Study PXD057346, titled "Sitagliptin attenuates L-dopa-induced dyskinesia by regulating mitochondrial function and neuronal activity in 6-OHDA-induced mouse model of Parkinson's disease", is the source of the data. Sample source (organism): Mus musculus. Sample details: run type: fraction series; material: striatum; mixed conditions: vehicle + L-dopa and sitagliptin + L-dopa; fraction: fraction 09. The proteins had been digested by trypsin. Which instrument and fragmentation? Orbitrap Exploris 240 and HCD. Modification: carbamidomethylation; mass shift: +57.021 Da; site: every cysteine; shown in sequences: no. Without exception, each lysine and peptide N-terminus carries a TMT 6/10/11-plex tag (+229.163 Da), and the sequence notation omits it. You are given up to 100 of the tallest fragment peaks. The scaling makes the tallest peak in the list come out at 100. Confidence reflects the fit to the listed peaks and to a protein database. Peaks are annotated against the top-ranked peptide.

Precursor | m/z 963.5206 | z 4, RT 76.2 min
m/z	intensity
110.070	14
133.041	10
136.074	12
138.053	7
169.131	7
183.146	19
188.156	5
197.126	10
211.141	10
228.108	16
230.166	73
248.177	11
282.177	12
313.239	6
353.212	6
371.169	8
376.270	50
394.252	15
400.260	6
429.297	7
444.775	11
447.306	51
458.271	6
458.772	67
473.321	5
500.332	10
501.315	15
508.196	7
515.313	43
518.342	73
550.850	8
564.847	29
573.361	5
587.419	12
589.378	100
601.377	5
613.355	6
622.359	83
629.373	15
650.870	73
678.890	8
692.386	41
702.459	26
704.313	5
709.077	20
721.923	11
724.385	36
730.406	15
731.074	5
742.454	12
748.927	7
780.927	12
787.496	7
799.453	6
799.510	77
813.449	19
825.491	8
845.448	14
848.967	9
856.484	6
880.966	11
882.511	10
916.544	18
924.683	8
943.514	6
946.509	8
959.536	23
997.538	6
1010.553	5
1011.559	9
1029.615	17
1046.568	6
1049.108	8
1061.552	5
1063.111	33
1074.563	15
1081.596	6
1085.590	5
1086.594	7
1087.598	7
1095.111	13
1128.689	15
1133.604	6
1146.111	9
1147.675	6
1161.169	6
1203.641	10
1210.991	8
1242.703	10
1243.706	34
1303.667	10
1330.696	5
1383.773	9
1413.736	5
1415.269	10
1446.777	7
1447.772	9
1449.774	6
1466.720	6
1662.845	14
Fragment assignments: y(1) at 376.270; y(2) at 447.306; y(3) at 518.342; y(4) at 589.378; y(5) at 702.459; y(6) at 799.510; y(6) 2+ at 400.260; y(7) at 959.536; y(8) at 1074.563; y(10) at 1303.667; y(11) at 1466.720; y(13) at 1662.845; y(14) 2+ at 1010.553; y(16) 2+ at 1081.596; y(17) 2+ at 1146.111; b(1) at 587.419; b(3) at 787.496; b(3) 2+ at 394.252; b(4) at 916.544; b(4) 2+ at 458.772; b(5) at 1029.615; b(5) 2+ at 515.313; b(6) at 1128.689; b(6) 2+ at 564.847; b(7) at 1243.706; b(7) 2+ at 622.359; b(8) 2+ at 650.870; b(9) at 1447.772; b(9) 2+ at 724.385; b(10) 2+ at 780.927; b(11) 2+ at 845.448; b(12) 2+ at 880.966; b(14) 2+ at 1095.111; b(14) 3+ at 730.406; y(2)-H2O at 429.297; y(3)-H2O at 500.332; y(3)-NH3 at 501.315; b(7)-H2O 2+ at 613.355; b(9)-CH4SO at 1383.773; b(14)-NH3 2+ at 1086.594; internal PV-CO at 169.131; internal PL-CO at 183.146; internal PV at 197.126; internal PL at 211.141; internal PLA at 282.177; internal PLAA at 353.212; internal CPL at 371.169; internal YTQD at 508.196; internal EAAK at 629.373; internal PVYTQD at 704.313; imm C(cam) at 133.041; imm Y at 136.074; intact tag at 230.166
Sequence: KAEEIVN(deam)GM(ox)IEAAKPVYTQDCPLAAAK (99%)
Monoisotopic mass: 3850.1032 Da
Precursor error: -12.9 ppm
Share of listed intensity explained: 74%
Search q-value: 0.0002
Precursor neutral mass: 3850.053 Da
Order not shown by the fragments: A2-E3, P15-V16, T18-Q19